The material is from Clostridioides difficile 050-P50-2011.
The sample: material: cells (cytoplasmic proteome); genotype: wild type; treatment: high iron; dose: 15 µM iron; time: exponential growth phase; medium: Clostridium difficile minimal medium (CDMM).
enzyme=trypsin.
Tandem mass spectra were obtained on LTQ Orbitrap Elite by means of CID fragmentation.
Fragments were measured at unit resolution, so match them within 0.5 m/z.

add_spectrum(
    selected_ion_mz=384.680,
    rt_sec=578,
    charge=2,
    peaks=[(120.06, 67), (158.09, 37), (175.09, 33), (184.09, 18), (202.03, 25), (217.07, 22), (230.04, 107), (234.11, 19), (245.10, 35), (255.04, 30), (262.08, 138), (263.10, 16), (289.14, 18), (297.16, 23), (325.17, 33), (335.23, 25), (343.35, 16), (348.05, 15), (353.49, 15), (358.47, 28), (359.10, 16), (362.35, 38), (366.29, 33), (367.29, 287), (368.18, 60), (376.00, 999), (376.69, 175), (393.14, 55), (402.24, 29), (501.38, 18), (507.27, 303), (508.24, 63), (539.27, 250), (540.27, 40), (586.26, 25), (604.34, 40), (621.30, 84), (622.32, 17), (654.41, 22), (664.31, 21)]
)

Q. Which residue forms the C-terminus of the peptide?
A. K, lysine.

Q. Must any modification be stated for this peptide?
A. No, none to report.

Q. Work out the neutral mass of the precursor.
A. 767.345 Da, the result of (m/z minus 1.00728) times 2.

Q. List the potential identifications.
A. FNGDTSK
Assignment confidence: 98%

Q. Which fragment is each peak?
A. 335.23 = y3, 507.27 = y5, 621.30 = y6, 262.08 = b2, 245.10 = b2-NH3, 376.00 = prec-H2O++, 508.24 = y5 isotope